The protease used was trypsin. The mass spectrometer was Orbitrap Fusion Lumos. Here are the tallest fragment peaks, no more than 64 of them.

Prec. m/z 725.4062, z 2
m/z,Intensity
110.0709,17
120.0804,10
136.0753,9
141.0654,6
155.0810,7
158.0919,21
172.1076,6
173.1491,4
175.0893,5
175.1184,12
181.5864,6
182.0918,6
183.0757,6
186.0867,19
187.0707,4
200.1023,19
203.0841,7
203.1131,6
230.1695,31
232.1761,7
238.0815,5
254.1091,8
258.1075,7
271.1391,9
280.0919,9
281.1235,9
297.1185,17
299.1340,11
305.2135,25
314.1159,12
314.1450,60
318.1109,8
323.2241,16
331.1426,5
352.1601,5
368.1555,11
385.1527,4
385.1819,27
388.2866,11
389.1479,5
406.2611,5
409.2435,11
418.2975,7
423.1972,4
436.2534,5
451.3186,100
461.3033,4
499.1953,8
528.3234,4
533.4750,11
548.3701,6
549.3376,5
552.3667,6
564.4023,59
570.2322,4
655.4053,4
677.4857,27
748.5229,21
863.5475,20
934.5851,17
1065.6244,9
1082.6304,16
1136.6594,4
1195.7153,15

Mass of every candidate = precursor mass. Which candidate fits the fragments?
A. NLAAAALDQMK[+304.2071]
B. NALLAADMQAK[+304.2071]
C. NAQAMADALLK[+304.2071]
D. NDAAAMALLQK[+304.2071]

C.

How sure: almost certain
Identified fragments: 451.3186 y1, 564.4023 y2, 677.4857 y3, 748.5229 y4, 863.5475 y5, 934.5851 y6, 1065.6244 y7, 1136.6594 y8, 186.0867 b2, 314.1450 b3, 385.1819 b4, 297.1185 b3-NH3, 368.1555 b4-NH3, 499.1953 b5-NH3, 570.2322 b6-NH3, 158.0919 a2, 172.1076 internal AQ-CO, 175.0893 internal AM-CO, 187.0707 internal AD, 200.1023 internal AQ, 203.0841 internal AM, 258.1075 internal ADA, 271.1391 internal AQA, 318.1109 internal MAD, 331.1426 internal QAM, 389.1479 internal AMAD, 305.2135 intact tag